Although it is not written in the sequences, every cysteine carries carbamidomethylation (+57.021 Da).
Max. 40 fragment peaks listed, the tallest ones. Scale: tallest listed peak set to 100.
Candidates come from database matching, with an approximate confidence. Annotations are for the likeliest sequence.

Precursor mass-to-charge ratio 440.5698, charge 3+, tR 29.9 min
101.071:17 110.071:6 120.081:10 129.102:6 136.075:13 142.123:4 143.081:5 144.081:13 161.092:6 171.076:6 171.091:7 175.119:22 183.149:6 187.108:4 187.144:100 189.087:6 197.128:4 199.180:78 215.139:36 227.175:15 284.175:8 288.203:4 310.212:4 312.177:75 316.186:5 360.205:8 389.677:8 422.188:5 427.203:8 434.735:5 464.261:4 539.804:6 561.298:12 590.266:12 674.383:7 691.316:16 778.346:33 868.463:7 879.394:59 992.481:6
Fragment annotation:
m/z 175.119: y1
m/z 312.177: y2
m/z 427.203: y3
m/z 590.266: y4
m/z 691.316: y5
m/z 778.346: y6
m/z 389.677: y6^2
m/z 879.394: y7
m/z 992.481: y8
m/z 227.175: b2
m/z 310.212: b3-H2O
m/z 199.180: a2
m/z 161.092: internal TS-CO
m/z 171.076: internal TS-H2O
m/z 187.144: internal IT-CO
m/z 189.087: internal TS
m/z 197.128: internal IT-H2O
m/z 215.139: internal IT
m/z 316.186: internal TLT
m/z 110.071: H immonium
m/z 136.075: Y immonium
Best hit: LITLTSTYDHR
Posterior probability: 99%
Precursor mass error: -0.4 ppm; Matched intensity: 79%; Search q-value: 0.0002; Measured neutral mass: 1318.688 Da; Order not fixed by the main ion series: none

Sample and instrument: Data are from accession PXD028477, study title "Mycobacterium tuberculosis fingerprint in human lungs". Species listed for the study: Homo sapiens and Mycobacterium tuberculosis H37Rv. Conditions of this sample: material: exhaled breath condensate; extract: total protein, trypsin digest. Cleaved with trypsin. Tandem mass spectra were obtained on Q Exactive HF-X.